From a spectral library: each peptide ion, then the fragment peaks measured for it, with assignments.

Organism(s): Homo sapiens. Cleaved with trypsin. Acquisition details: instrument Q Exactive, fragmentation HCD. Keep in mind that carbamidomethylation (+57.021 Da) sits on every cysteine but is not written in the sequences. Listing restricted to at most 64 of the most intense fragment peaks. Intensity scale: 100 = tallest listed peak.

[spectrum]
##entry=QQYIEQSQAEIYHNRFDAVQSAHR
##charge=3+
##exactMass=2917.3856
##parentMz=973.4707
mz         Abund      Ion
================================
108.163    13
129.102    14
136.075    23         imm Y
146.092    14
147.113    17
175.119    26         y_1
239.114    15         b_2-H2O
240.097    23         b_2-NH3
257.124    20         b_2
258.108    34         internal-EQ
303.883    11
343.197    11
351.202    14
371.191    14         internal-IEQ
403.160    42         b_3-NH3
420.187    19         b_3
430.171    18
488.250    16
499.250    12
511.228    12
516.243    13         b_4-NH3
529.241    18
642.325    16
711.346    11
719.358    17         y_12²⁺
768.412    21         y_7
794.953    11
800.886    27         y_13²⁺
823.361    16
857.427    20         y_14²⁺
860.965    11
861.465    14
913.939    11
921.948    17         y_15²⁺
934.502    11
939.840    12
940.174    81
949.463    13
955.468    13
957.473    33         y_16²⁺
961.792    21
967.462    85         precursor-H2O³⁺
1021.497   24         y_17²⁺
1033.002   30
1039.074   11
1039.576   19
1065.015   56         y_18²⁺
1097.601   25
1098.597   37
1103.605   15
1104.095   31
1120.532   15         y_19-NH3²⁺
1129.044   51         y_19²⁺
1160.140   18
1176.546   11
1184.555   13         y_20-H2O²⁺
1193.565   100        y_20²⁺
1216.153   11
1224.666   16
1234.668   14
1250.109   48         y_21²⁺
1273.634   45
1323.683   19
1331.639   60         y_22²⁺
Reliability: 99%